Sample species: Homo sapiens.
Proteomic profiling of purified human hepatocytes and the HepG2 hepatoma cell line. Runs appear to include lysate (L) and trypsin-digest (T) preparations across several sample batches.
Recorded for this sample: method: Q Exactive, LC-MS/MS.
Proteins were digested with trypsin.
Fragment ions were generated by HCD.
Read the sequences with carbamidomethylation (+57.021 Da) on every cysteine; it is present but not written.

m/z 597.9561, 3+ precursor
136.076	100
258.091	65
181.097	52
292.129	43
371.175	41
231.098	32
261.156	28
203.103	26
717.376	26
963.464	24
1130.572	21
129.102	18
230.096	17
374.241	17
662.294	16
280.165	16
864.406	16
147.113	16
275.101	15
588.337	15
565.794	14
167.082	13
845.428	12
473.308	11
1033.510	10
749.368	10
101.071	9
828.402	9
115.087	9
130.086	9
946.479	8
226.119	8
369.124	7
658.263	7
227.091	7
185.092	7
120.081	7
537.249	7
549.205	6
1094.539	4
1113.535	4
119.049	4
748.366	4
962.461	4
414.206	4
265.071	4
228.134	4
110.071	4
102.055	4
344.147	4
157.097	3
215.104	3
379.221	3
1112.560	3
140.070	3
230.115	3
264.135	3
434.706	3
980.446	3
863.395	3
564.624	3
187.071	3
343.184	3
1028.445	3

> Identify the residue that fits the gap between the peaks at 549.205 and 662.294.
That is a gap of 113.089, so it matches leucine or isoleucine (L/I) (residue mass 113.084).

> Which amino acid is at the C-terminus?
Lysine (K).

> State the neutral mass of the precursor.
A neutral mass of 1790.846 Da follows from (m/z − 1.00728) × 3.

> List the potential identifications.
{"YQPCLPSTQEDVINK": "99%"}

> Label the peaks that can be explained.
136.08 = imm. Y, 258.09 = int. PC, 292.13 = b2, 371.18 = b3-H2O, 261.16 = y2, 717.38 = y6, 1130.57 = y10, 129.10 = y1-H2O, 230.10 = int. PC-CO, 374.24 = y3, 662.29 = b5, 147.11 = y1, 275.10 = b2-NH3, 588.34 = y5, 565.79 = y10++, 167.08 = int. PS-H2O, 845.43 = y7, 473.31 = y4, 1033.51 = y9, 101.07 = imm. Q, 828.40 = y7-NH3, 130.09 = y1-NH3, 946.48 = y8, 226.12 = int. QP, 658.26 = int. PSTQED, 185.09 = int. PS, 549.21 = b4, 1113.54 = y10-NH3, 228.13 = int. IN, 102.06 = imm. E, 344.15 = int. EDV, 157.10 = int. PS-CO, 215.10 = int. DV, 1112.56 = y10-H2O, 230.12 = int. TQ, 264.14 = a2

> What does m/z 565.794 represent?
That peak, m/z 565.794, is y10++: the last 10 residues (PSTQEDVINK), charge 2+.

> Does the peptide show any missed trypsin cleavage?
None.

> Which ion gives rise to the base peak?
That's imm. Y at m/z 136.076, in other words the immonium ion of tyrosine.

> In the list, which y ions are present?
y1, y2, y3, y4, y5, y6, y7, y8, y9 and y10.